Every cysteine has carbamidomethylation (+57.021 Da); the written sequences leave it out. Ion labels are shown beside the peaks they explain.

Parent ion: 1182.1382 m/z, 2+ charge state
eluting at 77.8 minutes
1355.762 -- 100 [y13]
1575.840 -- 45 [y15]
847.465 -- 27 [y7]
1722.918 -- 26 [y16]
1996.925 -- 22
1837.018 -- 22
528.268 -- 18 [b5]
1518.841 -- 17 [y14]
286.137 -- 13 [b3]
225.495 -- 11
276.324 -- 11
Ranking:
1. EGVEIIFGYPGGALLPIYDALR, fairly high
Modified residues: none
Molecular formula: C112H171N25O31
Calculated mass: 2362.2573 Da
Mass error: +1.9 ppm
Share of listed intensity explained: 79%
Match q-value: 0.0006
Species: Pseudoramibacter alactolyticus
Precursor neutral mass: 2362.262 Da

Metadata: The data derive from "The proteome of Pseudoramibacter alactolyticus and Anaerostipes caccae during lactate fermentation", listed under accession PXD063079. Species listed for the study: Anaerostipes caccae and Pseudoramibacter alactolyticus. Experimental condition: material: cells; time: mid-exponential phase. Enzyme used for proteolysis: trypsin. Instrument: Q Exactive; fragmentation: HCD.